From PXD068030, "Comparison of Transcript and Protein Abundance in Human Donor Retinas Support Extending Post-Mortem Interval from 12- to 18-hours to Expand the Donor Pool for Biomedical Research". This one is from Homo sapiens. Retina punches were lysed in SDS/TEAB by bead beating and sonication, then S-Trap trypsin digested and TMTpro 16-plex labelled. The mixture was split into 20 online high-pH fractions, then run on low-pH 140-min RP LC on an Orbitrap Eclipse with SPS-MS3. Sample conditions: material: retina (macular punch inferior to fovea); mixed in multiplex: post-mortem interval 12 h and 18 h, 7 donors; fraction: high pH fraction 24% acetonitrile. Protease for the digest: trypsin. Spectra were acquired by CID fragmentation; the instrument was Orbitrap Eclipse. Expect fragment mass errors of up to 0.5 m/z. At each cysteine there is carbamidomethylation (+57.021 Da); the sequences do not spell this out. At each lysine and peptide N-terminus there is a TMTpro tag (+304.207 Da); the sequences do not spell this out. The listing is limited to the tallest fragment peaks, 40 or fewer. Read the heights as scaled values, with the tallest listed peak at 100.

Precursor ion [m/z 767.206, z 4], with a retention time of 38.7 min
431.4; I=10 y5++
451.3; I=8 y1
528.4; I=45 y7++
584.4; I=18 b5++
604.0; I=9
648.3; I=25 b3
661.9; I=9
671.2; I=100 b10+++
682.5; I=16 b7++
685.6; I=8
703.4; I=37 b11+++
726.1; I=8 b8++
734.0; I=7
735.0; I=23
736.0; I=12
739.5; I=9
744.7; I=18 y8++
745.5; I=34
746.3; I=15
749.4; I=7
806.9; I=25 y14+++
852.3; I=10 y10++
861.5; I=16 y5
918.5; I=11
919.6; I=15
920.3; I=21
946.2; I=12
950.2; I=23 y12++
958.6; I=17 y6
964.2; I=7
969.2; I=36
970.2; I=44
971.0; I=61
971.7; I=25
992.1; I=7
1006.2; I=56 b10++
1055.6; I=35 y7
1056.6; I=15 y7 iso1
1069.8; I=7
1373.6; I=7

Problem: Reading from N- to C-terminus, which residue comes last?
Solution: K, that is, lysine.

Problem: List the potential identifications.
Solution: EVDSKPVSQKPPPPSEK
Confidence: 0.99

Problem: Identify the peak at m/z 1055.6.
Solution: At m/z 1055.6 the ion is y7, which denotes the last 7 residues (PPPPSEK), charge 1+.

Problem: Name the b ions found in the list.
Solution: b3, b5, b7, b8, b10 and b11.

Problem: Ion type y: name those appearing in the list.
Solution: y1, y5, y6, y7, y8, y10, y12 and y14.

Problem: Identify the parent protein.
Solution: BAG family molecular chaperone regulator 3 (BAG3, O95817), residues 345 to 361.